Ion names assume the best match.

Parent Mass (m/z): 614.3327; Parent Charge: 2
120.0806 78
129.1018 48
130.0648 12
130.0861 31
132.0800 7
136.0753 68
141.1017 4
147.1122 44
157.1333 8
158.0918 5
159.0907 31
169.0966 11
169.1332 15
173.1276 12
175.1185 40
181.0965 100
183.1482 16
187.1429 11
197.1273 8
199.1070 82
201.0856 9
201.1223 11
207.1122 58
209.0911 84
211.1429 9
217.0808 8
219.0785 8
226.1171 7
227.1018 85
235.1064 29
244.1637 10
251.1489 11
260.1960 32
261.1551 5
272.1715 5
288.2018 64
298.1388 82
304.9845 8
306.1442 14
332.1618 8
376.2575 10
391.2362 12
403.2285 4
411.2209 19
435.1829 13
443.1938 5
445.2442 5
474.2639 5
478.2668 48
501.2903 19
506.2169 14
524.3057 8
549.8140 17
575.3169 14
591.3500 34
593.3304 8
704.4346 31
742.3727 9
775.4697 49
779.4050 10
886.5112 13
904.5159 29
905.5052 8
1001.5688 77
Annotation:
* 227.1018 = b2
* 209.0911 = b2-H2O
* 199.1070 = a2
* 298.1388 = internal PEA
* 1001.5688 = y9
* 775.4697 = y7
* 478.2668 = y4
* 129.1018 = y1-H2O
* 147.1122 = y1
* 591.3500 = y5
* 260.1960 = y2
* 704.4346 = y6
* 130.0861 = y1-NH3
* 904.5159 = y8
* 501.2903 = y9 2+
* 411.2209 = internal PEAL
* 549.8140 = y10 2+
* 306.1442 = b3-H2O
* 506.2169 = b5-H2O
* 886.5112 = y8-H2O
* 435.1829 = b4-H2O
* 391.2362 = y3
* 173.1276 = internal LS-CO
* 201.1223 = internal LS
* 201.0856 = internal EA
* 219.0785 = internal SM
* 332.1618 = internal LSM
* 524.3057 = internal PEALL
* 445.2442 = internal LLSM
Proposed peptide: EPPEALLSMLK, 99%
Modifications: none; Explained intensity: 57%; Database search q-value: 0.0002; Source protein: Serine/threonine-protein kinase Nek3 (Nek3, Q9R0A5); Taxon: Mus musculus; Precursor neutral mass: 1226.651 Da; Residues the ladder does not order: none

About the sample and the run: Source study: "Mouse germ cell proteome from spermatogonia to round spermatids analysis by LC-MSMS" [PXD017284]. The sample is from Mus musculus. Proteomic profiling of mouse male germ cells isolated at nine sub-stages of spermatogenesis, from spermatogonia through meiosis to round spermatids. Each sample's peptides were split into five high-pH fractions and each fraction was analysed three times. Recorded for this sample: material: male germ cells; fraction: fraction 3. Enzyme used for proteolysis: trypsin. Fragmentation by HCD; spectra measured on Q Exactive HF.